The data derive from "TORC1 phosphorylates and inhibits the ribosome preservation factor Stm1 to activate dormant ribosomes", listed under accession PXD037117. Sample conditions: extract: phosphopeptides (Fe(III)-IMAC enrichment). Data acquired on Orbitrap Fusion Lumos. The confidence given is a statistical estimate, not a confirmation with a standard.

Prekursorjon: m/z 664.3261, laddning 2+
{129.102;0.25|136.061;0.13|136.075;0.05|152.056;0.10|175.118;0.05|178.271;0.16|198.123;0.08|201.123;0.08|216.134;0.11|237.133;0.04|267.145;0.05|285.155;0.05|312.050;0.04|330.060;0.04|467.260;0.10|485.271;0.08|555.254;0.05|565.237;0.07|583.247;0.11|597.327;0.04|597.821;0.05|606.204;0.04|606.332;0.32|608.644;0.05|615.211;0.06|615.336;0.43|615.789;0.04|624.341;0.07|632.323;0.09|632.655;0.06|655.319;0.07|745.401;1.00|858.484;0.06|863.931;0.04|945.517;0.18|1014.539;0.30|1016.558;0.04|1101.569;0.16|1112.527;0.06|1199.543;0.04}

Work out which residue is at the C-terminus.
R = arginine.

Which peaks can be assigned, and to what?
175.12  y1+ +R
745.40  y7+
858.48  y8+ +I
945.52  y9+ +S
1199.54  y11+ +SS(+79.97)
216.13  b2+ +KS
583.25  b5+ +S(+79.97)SI
1014.54  y10-H3PO4+
1101.57  y11-H3PO4+
198.12  b2-H2O+
285.16  b3-H3PO4+
485.27  b5-H3PO4+
565.24  b5-H2O+
555.25  a5+
615.34  parent-H3PO4++
655.32  parent-H2O++
201.12  int SI

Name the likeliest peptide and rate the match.
KSS(+79.97)SIPMTAIGR, probability 95%

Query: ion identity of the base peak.
Peak at m/z 745.401, assigned y7+: the last 7 residues (PMTAIGR), charge 1+.

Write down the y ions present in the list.
y1, y7, y8, y9 and y11.